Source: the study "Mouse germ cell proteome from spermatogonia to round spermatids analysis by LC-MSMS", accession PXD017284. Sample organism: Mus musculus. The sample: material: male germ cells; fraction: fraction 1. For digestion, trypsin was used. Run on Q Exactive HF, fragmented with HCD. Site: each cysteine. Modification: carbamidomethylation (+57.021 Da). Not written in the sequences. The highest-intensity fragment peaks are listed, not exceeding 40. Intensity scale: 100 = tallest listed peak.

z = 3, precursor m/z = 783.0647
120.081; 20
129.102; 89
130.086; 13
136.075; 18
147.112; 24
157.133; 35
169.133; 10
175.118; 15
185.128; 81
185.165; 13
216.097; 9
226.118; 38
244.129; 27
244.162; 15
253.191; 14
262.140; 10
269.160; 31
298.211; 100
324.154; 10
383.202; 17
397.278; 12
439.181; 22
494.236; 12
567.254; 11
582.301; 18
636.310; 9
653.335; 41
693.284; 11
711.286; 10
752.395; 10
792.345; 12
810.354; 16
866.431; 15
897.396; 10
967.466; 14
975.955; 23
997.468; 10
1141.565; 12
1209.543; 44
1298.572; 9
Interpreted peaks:
ion	m/z
y2	269.160
y3	383.202
y5	582.301
y6	653.335
y7	752.395
y8	866.431
y11	1141.565
y19^2	975.955
b2	185.128
b3	298.211
b4	397.278
y4-NH3	494.236
y6-NH3	636.310
a2	157.133
int TN	216.097
int GSV-H2O	226.118
int GSV	244.129
int PPE	324.154
int PPED	439.181
Proposed sequence: ALIVPPEDQGSVSSTNVAAQNHL, probability 90%
Modified residues: none
Molecular formula: C100H163N29O36
Precursor mass error: -4.0 ppm
Matched intensity: 57%
Backbone bonds with an ion: 10 of 22
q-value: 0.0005
From protein: Testis-expressed protein 11 (Tex11, Q14AT2)
Species: Mus musculus
Neutral mass: 2346.172 Da